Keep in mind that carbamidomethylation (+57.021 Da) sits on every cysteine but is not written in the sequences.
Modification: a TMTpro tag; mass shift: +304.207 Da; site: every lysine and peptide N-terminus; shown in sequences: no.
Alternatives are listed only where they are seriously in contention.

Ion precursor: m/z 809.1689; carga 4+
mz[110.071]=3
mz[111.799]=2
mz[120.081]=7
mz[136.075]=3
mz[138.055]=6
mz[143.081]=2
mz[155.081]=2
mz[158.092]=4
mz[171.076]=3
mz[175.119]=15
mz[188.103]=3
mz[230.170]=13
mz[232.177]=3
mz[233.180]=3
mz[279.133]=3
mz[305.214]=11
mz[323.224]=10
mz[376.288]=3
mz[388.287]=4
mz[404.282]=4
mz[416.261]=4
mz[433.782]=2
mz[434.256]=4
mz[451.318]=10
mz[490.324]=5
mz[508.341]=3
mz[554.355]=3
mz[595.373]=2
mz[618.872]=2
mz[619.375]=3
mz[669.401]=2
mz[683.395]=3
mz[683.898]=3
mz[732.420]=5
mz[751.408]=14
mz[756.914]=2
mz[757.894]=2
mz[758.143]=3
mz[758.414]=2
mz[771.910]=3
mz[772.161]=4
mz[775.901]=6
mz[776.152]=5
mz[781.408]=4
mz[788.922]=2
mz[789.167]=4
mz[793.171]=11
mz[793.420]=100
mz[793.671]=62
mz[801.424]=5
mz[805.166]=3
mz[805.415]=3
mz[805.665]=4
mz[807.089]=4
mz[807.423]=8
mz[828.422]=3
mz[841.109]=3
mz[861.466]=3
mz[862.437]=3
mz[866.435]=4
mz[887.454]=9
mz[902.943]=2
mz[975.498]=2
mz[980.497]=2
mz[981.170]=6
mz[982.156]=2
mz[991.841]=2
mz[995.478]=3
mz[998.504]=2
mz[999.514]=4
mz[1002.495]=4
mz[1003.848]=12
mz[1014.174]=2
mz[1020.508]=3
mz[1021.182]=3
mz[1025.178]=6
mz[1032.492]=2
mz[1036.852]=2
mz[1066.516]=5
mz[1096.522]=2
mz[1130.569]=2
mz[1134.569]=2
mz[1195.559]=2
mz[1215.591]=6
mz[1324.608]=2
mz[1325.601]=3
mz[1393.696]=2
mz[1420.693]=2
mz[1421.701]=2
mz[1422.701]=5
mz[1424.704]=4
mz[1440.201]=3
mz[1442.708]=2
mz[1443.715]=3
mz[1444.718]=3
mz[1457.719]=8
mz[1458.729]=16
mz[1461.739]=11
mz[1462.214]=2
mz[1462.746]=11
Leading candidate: EKLQEEM(ox)LQREEAEN(deam)TLQSFR, probable
Chemical formula: C125[13C]14H227N33[15N]4O48S
Explained intensity: 18%
Cleavages seen: 14 of 20
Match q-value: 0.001
Source protein: Vimentin (VIM, P08670)
Position in protein: 187-207
Protein's organism: Homo sapiens
Order not shown by the fragments: L8-R10, T16-F20
Peak annotations: 175.119 y1 | 751.408 y6 | 305.214 cleaved tag | 793.171 prec-CH4SO 4+ | 120.081 imm(F) | 1066.516 y9 | 490.324 b3 2+ | 866.435 y7 | 434.256 b1 | 158.092 y1-NH3 | 683.898 b6 2+ iso1 | 554.355 b4 2+ | 683.395 b6 2+ | 995.478 y8 | 828.422 b15 3+ | 1325.601 y11 iso1 | 1324.608 y11 | 1195.559 y10 | 433.782 b2 2+ | 756.914 b7 2+ | 618.872 b5 2+

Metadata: Origin (species): Homo sapiens. The proteins underwent trypsin digestion. Recorded with HCD fragmentation (instrument: Orbitrap Exploris 480).